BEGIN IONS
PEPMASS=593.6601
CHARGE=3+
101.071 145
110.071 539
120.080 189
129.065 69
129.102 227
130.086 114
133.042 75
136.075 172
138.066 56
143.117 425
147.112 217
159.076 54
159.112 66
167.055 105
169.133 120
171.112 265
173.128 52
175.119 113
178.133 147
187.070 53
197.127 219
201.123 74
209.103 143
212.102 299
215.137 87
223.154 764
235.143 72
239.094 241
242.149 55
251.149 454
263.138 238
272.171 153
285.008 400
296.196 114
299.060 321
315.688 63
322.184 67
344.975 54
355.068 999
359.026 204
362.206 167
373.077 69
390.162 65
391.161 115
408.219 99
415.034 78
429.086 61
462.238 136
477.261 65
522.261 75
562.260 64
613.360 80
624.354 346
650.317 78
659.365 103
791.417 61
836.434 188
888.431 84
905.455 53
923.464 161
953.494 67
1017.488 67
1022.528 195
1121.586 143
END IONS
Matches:
  HIPNPVVVSPDHGGVVR | 99%
Modifications: none
Elemental formula: C79H127N25O22
Error: -0.2 ppm
Intensity explained: 31%
Bond coverage: 8 of 16
Observed mass: 1777.958 Da
Residues the ladder does not order: H1-I2, P3-N4, P5-V6, P10-D11, H12-V16
Annotation: 110.071 (imm(H)); 175.119 (y1); 223.154 (a2); 251.149 (b2); 296.196 (PVV internal); 408.219 (PNPV internal); 462.238 (b4); 624.354 (y6); 659.365 (y13²⁺); 836.434 (y8); 905.455 (y9-H2O); 923.464 (y9); 1022.528 (y10); 1121.586 (y11)

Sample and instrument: Digestion enzyme: trypsin. MS used: Q Exactive. The software merged each recognised isotope cluster into one peak at charge 1.